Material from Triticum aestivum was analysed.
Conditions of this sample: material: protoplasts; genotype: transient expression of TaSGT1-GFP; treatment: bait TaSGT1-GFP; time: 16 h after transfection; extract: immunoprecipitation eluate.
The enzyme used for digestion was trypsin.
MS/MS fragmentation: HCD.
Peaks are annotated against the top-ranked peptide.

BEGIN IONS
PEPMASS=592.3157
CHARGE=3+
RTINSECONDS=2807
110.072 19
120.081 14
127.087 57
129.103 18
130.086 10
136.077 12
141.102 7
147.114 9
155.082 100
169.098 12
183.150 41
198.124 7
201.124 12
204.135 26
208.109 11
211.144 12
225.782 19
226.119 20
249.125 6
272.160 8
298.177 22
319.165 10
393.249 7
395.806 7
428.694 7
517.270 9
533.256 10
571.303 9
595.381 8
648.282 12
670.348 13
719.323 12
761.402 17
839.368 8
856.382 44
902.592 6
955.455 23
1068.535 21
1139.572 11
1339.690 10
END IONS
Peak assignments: 147.114 y1 +K, 204.135 y2 +G, 319.165 y3 +D, 533.256 y5 +VD, 648.282 y6 +D, 719.323 y7 +A, 856.382 y8 +H, 428.694 y8 2+, 955.455 y9 +V, 1068.535 y10 +L, 1139.572 y11 +A, 1339.690 y13 +SL, 670.348 y13 2+, 155.082 b2 +GP, 226.119 b3 +A, 129.103 y1-H2O, 130.086 y1-NH3, 208.109 b3-H2O, 127.087 a2, 198.124 a3, 141.102 PA-CO internal, 169.098 PA internal, 183.150 PL-CO internal, 201.124 LS internal, 211.144 PL internal, 272.160 SLA internal, 298.177 PLS internal, 595.381 PLSLAL internal, 110.072 imm H
Likeliest peptide: GPAPLSLALVHADVDDGK
How sure: very strong
Alternative assignments: none
Modified residues: none
Calculated mass: 1773.9261 Da